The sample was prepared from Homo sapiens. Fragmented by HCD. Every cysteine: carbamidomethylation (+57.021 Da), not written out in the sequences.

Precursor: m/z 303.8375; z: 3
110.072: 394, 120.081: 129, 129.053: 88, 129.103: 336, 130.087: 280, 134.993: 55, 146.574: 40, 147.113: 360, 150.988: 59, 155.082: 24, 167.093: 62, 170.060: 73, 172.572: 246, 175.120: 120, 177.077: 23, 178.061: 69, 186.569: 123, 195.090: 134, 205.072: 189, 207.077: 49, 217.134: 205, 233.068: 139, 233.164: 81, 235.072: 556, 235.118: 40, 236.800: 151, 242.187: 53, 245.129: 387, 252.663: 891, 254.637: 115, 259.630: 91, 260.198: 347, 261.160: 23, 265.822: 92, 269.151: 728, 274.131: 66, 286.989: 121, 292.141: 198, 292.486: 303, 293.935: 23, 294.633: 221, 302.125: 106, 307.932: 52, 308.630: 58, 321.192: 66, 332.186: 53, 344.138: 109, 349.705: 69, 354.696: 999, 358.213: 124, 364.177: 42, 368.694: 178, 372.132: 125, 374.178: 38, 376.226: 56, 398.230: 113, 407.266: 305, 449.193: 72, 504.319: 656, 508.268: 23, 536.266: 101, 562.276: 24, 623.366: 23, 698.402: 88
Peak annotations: 147.113 (y1) | 260.198 (y2) | 407.266 (y3) | 504.319 (y4) | 252.663 (y4++) | 321.192 (y5++) | 698.402 (y6) | 349.705 (y6++) | 398.230 (y7++) | 265.822 (y7+++) | 129.103 (y1-H2O) | 130.087 (y1-NH3) | 242.187 (y2-H2O) | 292.141 (int PGH) | 358.213 (int PFI) | 536.266 (int PGHPF) | 110.072 (imm H) | 120.081 (imm F)
Top hit: NPGHPFIK
Chance of being right: 99%
PTMs: none; Molecular formula: C43H64N12O10; Calculated mass: 908.4868 Da; Mass error: +4.2 ppm